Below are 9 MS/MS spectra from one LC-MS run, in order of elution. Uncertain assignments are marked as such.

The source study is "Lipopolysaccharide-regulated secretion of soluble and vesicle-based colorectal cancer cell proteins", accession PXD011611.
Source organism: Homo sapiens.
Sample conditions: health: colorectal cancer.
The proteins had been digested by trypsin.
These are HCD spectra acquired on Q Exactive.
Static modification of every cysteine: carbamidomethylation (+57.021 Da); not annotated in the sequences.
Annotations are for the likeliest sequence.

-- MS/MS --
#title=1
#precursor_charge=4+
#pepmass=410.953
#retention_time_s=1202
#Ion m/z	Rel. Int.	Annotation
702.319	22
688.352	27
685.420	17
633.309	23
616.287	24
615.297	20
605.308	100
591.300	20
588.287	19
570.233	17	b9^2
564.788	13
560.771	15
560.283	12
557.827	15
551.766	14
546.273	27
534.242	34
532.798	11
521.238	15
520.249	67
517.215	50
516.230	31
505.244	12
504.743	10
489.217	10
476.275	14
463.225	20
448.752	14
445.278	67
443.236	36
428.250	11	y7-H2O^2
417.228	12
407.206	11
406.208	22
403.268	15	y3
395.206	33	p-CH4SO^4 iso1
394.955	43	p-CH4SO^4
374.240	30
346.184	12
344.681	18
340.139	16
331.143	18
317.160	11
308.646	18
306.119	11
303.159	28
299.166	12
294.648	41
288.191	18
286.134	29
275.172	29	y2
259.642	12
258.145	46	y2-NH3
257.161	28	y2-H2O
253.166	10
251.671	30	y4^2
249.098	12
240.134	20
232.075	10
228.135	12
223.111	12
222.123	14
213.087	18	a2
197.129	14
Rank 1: (pyro)-QEM(ox)HKDLEEVKQK
Assignment confidence: 90%
Alternatives: none
Share of listed intensity explained: 19% | Bonds covered: 3 of 12 | Organism: Bos taurus

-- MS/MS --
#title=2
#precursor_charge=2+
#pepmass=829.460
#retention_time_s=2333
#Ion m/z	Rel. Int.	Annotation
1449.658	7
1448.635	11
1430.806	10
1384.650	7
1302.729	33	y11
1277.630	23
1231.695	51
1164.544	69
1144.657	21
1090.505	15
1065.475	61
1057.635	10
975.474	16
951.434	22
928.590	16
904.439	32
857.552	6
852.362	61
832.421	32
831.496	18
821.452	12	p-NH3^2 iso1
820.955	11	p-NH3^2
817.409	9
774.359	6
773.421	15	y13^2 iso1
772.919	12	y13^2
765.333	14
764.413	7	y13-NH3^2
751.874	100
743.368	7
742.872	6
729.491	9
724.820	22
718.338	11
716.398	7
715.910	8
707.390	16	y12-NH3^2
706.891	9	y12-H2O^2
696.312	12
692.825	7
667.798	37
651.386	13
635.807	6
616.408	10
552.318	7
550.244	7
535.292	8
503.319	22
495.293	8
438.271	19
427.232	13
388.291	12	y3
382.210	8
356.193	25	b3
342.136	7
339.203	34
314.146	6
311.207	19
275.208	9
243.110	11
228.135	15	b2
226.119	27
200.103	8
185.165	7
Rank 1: INQQENSLTLEKLK
Assignment confidence: 90%
Alternatives: none
Share of listed intensity explained: 14% | Bonds covered: 4 of 13 | Organism: Homo sapiens
Likely co-fragmented peptide: GVPGAIVNVSSQCSQR (2+), giving b5 382.210, b6 495.293, y4 550.244, y6 765.333, y7 852.362, y8 951.434, y9 1065.475, y10 1164.544, y11 1277.630

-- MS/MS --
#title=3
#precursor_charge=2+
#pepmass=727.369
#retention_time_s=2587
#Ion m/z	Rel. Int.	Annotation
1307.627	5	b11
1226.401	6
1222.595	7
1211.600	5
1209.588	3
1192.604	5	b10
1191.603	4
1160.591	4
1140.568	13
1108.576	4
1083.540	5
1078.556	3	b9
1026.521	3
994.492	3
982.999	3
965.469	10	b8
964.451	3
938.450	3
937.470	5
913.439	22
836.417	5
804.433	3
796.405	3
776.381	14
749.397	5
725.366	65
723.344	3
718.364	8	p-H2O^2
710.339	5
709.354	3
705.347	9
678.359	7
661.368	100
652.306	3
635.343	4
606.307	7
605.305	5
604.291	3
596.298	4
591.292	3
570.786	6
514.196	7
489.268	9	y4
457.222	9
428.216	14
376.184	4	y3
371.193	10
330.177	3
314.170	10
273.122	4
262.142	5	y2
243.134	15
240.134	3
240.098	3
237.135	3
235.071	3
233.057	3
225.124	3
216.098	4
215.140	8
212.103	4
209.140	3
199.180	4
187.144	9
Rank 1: ALNNHRQMLNDK
Assignment confidence: 90%
Alternatives: none
Share of listed intensity explained: 10% | Bonds covered: 4 of 11 | Organism: Homo sapiens

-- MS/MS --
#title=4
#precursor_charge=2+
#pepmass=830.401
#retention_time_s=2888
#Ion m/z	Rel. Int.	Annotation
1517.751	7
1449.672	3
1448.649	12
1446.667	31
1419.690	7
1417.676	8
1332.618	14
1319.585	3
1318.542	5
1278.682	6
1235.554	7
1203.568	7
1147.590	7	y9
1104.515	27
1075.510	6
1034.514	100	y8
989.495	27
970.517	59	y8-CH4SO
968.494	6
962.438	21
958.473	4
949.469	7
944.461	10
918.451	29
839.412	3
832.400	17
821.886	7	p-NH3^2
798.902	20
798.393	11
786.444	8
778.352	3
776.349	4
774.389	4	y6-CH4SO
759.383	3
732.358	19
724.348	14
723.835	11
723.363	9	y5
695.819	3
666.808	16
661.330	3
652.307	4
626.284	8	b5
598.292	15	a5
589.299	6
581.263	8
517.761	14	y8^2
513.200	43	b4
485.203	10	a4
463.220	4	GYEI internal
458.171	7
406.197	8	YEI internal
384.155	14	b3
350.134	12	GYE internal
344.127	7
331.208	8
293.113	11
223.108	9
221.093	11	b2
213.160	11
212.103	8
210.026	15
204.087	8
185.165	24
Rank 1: YGYEIPVDM(ox)LCKR
Assignment confidence: 90%
Alternatives: none
Share of listed intensity explained: 39% | Bonds covered: 5 of 12 | Organism: Homo sapiens

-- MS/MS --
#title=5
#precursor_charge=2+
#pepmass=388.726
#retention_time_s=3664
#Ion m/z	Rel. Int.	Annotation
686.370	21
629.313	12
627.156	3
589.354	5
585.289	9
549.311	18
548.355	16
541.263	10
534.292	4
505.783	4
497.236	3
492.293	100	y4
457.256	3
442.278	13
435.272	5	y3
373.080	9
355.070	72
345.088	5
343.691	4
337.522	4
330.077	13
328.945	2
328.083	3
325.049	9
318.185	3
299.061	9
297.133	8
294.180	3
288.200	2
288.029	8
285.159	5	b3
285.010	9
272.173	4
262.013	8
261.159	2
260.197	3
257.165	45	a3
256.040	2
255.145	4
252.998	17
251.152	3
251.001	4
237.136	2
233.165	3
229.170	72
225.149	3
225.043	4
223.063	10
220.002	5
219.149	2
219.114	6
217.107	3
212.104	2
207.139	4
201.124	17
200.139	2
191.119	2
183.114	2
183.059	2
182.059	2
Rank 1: GINGLFR
Assignment confidence: 40%
Alternatives: none

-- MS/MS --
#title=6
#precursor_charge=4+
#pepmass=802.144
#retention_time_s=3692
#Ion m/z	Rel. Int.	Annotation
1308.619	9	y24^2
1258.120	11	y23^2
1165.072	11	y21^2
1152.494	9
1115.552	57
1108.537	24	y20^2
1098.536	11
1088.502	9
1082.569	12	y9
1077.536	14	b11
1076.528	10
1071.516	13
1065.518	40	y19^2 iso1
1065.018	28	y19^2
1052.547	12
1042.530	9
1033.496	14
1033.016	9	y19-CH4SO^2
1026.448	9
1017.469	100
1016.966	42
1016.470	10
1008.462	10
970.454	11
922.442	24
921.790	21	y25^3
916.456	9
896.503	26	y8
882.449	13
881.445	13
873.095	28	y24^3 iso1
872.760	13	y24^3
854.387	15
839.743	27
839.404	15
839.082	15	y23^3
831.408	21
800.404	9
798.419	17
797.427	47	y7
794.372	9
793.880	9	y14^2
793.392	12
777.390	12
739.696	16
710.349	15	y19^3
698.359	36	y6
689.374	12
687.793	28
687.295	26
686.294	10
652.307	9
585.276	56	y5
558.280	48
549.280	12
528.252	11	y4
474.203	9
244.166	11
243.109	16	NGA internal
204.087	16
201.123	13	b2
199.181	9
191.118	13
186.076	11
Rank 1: VTNGAFTGEISPGM(ox)IKDCGATWVVLGHSER
Assignment confidence: 90%
Alternatives: none
Share of listed intensity explained: 38% | Bonds covered: 14 of 29 | Organism: Homo sapiens

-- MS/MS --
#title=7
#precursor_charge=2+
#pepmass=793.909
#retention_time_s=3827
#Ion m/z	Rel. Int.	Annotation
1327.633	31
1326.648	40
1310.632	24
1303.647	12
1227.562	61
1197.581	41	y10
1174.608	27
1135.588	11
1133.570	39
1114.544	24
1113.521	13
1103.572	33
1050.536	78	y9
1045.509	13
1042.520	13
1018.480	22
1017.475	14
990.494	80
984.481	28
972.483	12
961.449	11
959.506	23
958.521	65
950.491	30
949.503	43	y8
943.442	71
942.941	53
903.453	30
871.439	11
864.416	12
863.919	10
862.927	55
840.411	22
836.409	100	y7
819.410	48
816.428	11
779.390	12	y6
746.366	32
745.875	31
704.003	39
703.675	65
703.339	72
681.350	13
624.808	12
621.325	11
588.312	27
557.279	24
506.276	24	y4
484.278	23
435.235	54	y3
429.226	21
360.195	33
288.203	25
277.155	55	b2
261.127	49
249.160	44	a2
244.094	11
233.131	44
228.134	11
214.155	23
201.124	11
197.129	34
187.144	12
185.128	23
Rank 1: LYIM(ox)TLGCLAPYR
Assignment confidence: 99%
Alternatives: none
Share of listed intensity explained: 22% | Bonds covered: 8 of 12 | Organism: Homo sapiens

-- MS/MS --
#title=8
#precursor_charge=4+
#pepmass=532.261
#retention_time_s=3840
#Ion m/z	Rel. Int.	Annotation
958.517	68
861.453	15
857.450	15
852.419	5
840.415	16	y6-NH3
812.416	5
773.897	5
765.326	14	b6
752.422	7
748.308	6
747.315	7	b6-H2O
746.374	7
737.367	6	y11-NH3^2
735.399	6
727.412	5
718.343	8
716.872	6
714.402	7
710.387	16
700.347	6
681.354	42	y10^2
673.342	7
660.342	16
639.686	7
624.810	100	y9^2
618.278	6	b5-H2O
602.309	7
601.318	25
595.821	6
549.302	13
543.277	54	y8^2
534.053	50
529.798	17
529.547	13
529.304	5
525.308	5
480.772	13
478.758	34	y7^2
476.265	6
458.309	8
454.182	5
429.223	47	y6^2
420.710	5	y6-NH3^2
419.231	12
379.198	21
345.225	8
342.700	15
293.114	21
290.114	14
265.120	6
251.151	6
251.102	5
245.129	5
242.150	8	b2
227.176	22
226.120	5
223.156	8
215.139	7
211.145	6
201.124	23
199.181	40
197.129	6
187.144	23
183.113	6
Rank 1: QLCSFEIYEVPWENRR
Assignment confidence: 90%
Alternatives: none
Share of listed intensity explained: 34% | Bonds covered: 6 of 15 | Organism: Homo sapiens

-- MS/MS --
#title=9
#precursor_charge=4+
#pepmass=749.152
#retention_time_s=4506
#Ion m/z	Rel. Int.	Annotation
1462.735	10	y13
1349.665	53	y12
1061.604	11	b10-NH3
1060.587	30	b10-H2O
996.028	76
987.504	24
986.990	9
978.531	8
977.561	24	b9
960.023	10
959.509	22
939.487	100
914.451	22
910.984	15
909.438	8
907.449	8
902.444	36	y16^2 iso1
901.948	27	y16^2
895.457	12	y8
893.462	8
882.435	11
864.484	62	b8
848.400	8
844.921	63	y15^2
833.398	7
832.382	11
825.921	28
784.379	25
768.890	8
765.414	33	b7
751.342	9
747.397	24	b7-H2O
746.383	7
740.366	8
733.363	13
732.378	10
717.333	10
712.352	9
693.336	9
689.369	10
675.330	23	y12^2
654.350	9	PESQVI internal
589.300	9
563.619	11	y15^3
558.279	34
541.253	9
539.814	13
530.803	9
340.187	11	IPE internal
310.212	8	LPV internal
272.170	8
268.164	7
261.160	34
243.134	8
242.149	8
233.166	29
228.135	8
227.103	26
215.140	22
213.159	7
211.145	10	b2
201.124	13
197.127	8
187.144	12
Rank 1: LPIPESQVITINPELPVEEAAEDYAKK
Assignment confidence: 90%
Alternatives: none
Share of listed intensity explained: 38% | Bonds covered: 9 of 26 | Organism: Homo sapiens